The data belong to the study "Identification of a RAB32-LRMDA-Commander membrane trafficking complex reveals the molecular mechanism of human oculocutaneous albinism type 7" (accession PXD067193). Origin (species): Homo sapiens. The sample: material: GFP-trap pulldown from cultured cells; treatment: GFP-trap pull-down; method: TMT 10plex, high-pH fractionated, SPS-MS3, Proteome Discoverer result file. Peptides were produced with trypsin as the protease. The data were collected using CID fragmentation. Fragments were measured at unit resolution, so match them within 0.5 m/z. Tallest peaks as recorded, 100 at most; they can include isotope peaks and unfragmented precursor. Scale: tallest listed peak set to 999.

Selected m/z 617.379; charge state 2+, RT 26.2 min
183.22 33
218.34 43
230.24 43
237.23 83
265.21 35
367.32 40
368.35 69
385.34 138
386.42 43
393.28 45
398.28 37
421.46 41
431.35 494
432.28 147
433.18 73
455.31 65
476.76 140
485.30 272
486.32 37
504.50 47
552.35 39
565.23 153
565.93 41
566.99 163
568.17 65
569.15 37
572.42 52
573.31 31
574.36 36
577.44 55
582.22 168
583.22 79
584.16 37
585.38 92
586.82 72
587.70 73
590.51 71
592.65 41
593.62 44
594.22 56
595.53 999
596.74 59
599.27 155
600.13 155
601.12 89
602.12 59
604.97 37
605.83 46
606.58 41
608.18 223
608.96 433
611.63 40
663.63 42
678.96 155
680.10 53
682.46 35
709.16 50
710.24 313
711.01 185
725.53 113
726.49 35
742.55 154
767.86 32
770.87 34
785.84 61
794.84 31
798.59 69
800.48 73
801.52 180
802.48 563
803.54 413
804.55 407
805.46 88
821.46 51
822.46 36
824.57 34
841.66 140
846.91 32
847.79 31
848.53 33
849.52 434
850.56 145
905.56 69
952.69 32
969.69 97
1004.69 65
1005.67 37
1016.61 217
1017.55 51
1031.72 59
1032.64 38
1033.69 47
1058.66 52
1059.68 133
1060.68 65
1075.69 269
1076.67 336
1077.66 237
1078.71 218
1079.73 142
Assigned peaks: 385.34 is y3 +PIR, 742.55 is y4 +K(tmt), 841.66 is y5 +V, 969.69 is y6 +Q, 485.30 is y6²⁺, 566.99 is y7²⁺ +Y, 265.21 is b2 +TY, 393.28 is b3 +Q, 849.52 is b5 +VK(tmt), 1059.68 is b7 +PI, 367.32 is y3-H2O, 725.53 is y4-NH3, 824.57 is y5-NH3, 952.69 is y6-NH3, 237.23 is a2, 608.18 is precursor-H2O²⁺, 386.42 is y3 M+1, 726.49 is y4-NH3 M+1, 850.56 is b5 M+1, 1060.68 is b7 M+1
Putative IDs: {"TYQVK(tmt)PIR": "99%"}
Mods: a TMT 6/10/11-plex tag on K5
Protein match: Methionine aminopeptidase 2 (METAP2, P50579)
Residues: 319-326
Taxon: Homo sapiens
Precursor neutral mass: 1232.743 Da
Order not fixed by the main ion series: P6-I7